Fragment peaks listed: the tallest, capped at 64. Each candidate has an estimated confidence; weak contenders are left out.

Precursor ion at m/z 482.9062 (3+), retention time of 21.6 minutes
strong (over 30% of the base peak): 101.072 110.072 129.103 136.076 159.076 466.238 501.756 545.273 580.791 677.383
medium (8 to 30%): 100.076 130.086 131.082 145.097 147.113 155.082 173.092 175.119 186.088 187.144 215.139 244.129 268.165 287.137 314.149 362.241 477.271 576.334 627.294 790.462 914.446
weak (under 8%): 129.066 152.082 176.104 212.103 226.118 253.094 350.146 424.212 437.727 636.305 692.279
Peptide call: TGQASAGGGGSGDRLR [fairly confident]
Molecular formula: C55H95N23O23
Theoretical neutral mass: 1445.6971 Da
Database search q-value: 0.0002
Precursor neutral mass: 1445.697 Da
Residues whose order the peaks leave open: T1-G2, G8-L15
Explained peaks: [(545.273, "y12²⁺"), (580.791, "y13²⁺"), (101.072, "immonium Q"), (466.238, "y10²⁺"), (159.076, "b2"), (501.756, "y11²⁺"), (131.082, "a2"), (175.119, "y1"), (287.137, "b3"), (186.088, "int(AGG)"), (914.446, "y10-NH3"), (437.727, "y9²⁺"), (636.305, "y14-NH3²⁺")]

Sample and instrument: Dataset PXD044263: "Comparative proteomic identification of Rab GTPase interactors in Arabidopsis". This one is from Arabidopsis thaliana. Recorded for this sample: strain: Col-0; material: roots; treatment: naphthyl acetic acid; dose: 5 µM; time: 3 days after treatment (17 days growth); medium: 0.3x Murashige and Skoog, 1% sucrose, liquid; extract: anti-GFP co-immunoprecipitation of crosslinked microsomes. The proteins had been digested by trypsin. What were the spectra measured on? Q Exactive.